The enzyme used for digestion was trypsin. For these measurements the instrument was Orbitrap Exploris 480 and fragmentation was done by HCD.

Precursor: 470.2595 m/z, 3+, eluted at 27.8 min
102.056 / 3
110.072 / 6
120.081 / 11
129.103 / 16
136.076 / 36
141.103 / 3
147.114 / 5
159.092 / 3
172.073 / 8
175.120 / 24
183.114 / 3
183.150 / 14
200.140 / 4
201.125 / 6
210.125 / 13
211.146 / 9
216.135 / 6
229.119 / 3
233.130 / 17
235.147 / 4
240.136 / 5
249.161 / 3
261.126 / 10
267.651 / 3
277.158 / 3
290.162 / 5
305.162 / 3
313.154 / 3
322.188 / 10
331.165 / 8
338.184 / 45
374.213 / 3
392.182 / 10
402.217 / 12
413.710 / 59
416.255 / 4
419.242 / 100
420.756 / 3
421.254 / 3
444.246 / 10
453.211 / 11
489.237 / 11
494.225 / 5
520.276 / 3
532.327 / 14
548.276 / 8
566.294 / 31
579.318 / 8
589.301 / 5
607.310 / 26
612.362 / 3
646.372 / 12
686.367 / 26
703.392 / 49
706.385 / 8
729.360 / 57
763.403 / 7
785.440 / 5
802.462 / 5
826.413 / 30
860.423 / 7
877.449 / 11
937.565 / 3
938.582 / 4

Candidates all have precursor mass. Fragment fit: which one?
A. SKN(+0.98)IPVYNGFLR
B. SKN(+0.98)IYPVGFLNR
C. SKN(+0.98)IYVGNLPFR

Option: C; peptide: SKN(+0.98)IYVGNLPFR. Matches (b and y ions) = 5 for A, 7 for B and 15 for C.

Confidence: 0.99
Fragment annotation:
175.120 y(1) +R
322.188 y(2) +F
419.242 y(3) +P
210.125 y(3)^2
532.327 y(4) +L
646.372 y(5) +N
703.392 y(6) +G
802.462 y(7) +V
216.135 b(2) +SK
331.165 b(3) +N(+0.98)
444.246 b(4) +I
607.310 b(5) +Y
706.385 b(6) +V
763.403 b(7) +G
877.449 b(8) +N
305.162 y(2)-NH3
402.217 y(3)-NH3
686.367 y(6)-NH3
785.440 y(7)-NH3
313.154 b(3)-H2O
589.301 b(5)-H2O
860.423 b(8)-NH3
416.255 a(4)
579.318 a(5)
172.073 internal GN
183.150 internal LP-CO
201.125 internal N(+0.98)I-CO
211.146 internal LP
229.119 internal N(+0.98)I
249.161 internal IY-CO
277.158 internal IY
392.182 internal N(+0.98)IY
520.276 internal KN(+0.98)IY
120.081 imm(F)
136.076 imm(Y)